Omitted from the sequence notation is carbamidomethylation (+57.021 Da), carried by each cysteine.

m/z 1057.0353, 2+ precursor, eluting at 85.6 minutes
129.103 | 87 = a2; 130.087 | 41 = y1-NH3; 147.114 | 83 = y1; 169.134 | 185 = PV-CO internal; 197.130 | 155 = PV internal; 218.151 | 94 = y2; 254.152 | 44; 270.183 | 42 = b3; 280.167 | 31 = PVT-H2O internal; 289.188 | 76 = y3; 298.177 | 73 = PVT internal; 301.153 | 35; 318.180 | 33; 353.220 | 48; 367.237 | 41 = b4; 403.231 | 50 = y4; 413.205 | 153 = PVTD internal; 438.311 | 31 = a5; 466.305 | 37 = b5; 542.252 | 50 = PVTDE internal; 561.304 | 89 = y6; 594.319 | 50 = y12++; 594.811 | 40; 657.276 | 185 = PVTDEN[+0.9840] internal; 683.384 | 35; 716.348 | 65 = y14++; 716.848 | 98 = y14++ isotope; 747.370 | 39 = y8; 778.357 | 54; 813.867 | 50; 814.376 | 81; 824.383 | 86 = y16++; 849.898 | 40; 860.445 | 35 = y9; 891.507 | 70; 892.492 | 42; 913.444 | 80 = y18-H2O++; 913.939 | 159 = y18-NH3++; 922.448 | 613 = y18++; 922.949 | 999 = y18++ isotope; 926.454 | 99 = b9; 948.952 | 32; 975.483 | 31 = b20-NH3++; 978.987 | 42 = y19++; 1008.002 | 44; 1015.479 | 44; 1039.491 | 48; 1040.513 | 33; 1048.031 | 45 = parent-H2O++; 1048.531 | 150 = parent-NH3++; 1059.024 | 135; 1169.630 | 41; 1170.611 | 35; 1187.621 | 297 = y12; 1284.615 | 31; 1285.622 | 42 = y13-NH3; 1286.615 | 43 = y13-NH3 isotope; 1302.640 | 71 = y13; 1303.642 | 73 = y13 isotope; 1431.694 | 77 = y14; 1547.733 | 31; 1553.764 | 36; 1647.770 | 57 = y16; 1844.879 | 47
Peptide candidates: {"VGIPVTDEN[+0.9840]GNRLGESANAAK": 0.99}
Formula: C87H145N27O34 | Calculated mass: 2112.0447 Da | Protein's organism: Homo sapiens | Observed mass: 2112.056 Da | Order not shown by the fragments: V1-G2, T6-D7, G10-R12, G14-E15, S16-A17

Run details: Biological source: Homo sapiens. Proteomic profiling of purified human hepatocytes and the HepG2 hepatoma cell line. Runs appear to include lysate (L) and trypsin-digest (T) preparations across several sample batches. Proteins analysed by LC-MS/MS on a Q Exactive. Recorded for this sample: method: Q Exactive, LC-MS/MS. The peptides result from digestion with trypsin. Precursor fragmentation: HCD.